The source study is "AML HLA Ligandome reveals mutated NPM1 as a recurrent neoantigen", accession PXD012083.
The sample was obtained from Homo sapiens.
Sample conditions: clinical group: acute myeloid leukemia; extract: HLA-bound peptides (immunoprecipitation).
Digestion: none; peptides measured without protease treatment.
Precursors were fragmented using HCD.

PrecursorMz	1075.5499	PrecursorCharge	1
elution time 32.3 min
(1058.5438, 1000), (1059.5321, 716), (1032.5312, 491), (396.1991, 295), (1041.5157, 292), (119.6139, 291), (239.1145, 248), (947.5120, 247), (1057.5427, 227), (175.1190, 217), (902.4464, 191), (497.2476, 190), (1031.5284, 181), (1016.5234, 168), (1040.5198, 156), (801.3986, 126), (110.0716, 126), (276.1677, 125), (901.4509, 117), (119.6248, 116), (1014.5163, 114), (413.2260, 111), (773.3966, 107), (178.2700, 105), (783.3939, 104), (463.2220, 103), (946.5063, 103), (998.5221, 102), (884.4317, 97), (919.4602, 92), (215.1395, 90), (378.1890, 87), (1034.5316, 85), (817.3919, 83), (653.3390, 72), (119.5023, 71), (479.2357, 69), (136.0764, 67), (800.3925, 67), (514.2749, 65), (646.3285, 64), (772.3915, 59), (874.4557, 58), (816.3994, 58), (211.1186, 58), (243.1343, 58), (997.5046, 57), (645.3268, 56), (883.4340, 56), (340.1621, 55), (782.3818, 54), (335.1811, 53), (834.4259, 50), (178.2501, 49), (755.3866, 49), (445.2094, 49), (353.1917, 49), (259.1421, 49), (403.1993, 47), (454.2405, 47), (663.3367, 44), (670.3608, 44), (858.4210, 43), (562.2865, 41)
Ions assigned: 175.1190 is y1, 276.1677 is y2, 413.2260 is y3, 514.2749 is y4, 670.3608 is y6, 946.5063 is y8, 243.1343 is b2, 463.2220 is b4, 562.2865 is b5, 663.3367 is b6, 800.3925 is b7, 901.4509 is b8, 497.2476 is y4-17, 653.3390 is y6-17, 816.3994 is y7-17, 445.2094 is b4-18, 645.3268 is b6-18, 782.3818 is b7-18, 883.4340 is b8-18, 215.1395 is a2, 1057.5427 is parent-18, 1058.5438 is parent-17, 340.1621 is internal THT, 110.0716 is imm. H, 136.0764 is imm. Y
Candidate: EIYGVTHTR 99%
PTMs: none | Formula: C47H74N14O15 | Calculated mass: 1074.5458 Da | Mass error: -3.0 ppm | Explained intensity: 37% | Backbone bonds with an ion: 8 of 8 | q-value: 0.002 | From protein: Pre-mRNA-splicing factor SYF1 (XAB2, Q9HCS7) | Protein's organism: Homo sapiens | Order taken from the database: none